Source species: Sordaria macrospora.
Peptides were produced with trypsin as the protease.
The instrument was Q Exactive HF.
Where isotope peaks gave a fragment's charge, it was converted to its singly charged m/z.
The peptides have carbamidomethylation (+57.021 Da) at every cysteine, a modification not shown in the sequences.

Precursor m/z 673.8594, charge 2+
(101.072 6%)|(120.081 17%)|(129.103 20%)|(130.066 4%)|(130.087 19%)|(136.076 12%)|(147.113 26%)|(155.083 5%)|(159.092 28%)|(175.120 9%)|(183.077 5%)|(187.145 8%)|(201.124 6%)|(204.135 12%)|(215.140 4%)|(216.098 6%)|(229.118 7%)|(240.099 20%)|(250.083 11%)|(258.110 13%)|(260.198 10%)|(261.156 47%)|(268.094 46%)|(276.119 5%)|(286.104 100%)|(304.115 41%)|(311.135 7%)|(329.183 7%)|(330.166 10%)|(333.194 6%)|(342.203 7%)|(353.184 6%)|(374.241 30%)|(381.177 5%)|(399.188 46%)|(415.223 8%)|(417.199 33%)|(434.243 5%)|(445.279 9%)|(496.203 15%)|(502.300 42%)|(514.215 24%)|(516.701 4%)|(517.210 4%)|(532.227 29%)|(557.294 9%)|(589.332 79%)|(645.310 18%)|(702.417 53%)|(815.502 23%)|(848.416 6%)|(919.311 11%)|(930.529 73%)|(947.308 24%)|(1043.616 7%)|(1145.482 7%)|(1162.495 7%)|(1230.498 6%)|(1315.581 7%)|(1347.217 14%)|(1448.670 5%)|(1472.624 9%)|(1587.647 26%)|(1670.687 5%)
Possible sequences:
- [Formyl]-SSTIDLISGALGGK	0.80
- something unlisted	0.20
Measured neutral mass: 1345.704 Da
Assignments: {"y1": 147.113, "y2": 204.135, "y3": 261.156, "y4": 374.241, "y5": 445.279, "y6": 502.300, "y7": 589.332, "y8": 702.417, "y9": 815.502, "y10": 930.529, "y11": 1043.616, "b3": 304.115, "b4": 417.199, "b5": 532.227, "b6": 645.310, "y1-H2O": 129.103, "y1-NH3": 130.087, "b3-H2O": 286.104, "b4-H2O": 399.188, "b5-H2O": 514.215, "a3": 276.119, "int(TI-CO)": 187.145, "int(IS)": 201.124, "int(TI)": 215.140, "int(SGA)": 216.098, "int(ID)": 229.118, "int(ISGA)": 329.183, "int(TID)": 330.166, "int(IDL)": 342.203}